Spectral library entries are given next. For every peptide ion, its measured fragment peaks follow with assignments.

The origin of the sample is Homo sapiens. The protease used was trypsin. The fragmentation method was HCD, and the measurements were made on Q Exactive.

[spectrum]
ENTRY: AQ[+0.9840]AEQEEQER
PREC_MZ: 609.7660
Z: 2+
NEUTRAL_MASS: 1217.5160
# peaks
- 127.087 = 2
- 129.102 = 3
- 130.086 = 2
- 134.851 = 2
- 136.075 = 2
- 141.102 = 2
- 143.118 = 5
- 147.076 = 2
- 147.112 = 3
- 149.045 = 2
- 155.081 = 19
- 157.107 = 2 <y1-H2O>
- 158.092 = 3 <y1-NH3>
- 167.055 = 3
- 167.093 = 3
- 173.092 = 74 <a2>
- 175.119 = 39 <y1>
- 183.076 = 6 <b2-H2O>
- 201.068 = 4
- 201.087 = 100 <b2>
- 212.102 = 2
- 221.083 = 2
- 225.044 = 6
- 225.170 = 2
- 239.094 = 15
- 240.077 = 1
- 241.082 = 3
- 250.687 = 1
- 258.108 = 6 <int EQ>
- 269.125 = 1
- 272.124 = 25 <b3>
- 282.098 = 2
- 284.009 = 2
- 285.011 = 3
- 299.061 = 8
- 299.127 = 2
- 304.161 = 10 <y2>
- 312.117 = 3
- 329.146 = 6 <int AEQ>
- 355.069 = 31
- 369.139 = 3
- 370.125 = 2
- 373.079 = 2
- 373.170 = 2
- 383.279 = 2
- 400.679 = 10 <y6-H2O(2+)>
- 401.172 = 6
- 409.687 = 2 <y6(2+)>
- 415.038 = 2
- 415.194 = 2 <y3-NH3>
- 417.703 = 2
- 418.996 = 2
- 430.241 = 2
- 432.221 = 19 <y3>
- 441.704 = 2
- 465.695 = 2 <y7-NH3(2+)>
- 501.216 = 2 <y8-NH3(2+)>
- 543.251 = 6 <y4-H2O>
- 549.245 = 2
- 561.261 = 22 <y4>
- 565.262 = 2
- 567.267 = 2
- 579.320 = 2
- 592.264 = 7
- 599.823 = 2
- 600.323 = 6
- 600.822 = 10
- 627.689 = 2
- 672.296 = 3 <y5-H2O>
- 690.305 = 48 <y5>
- 800.352 = 10 <y6-H2O>
- 801.336 = 15 <y6-NH3>
- 818.363 = 44 <y6>
- 834.391 = 4
- 864.431 = 2
- 912.365 = 3
- 929.398 = 10 <y7-H2O>
- 947.407 = 27 <y7>
- 1001.418 = 6 <y8-NH3>
- 1014.572 = 2
- 1018.441 = 50 <y8>
- 1060.557 = 2
- 1129.477 = 2 <y9-H2O>
- 1138.793 = 2
How sure: 98%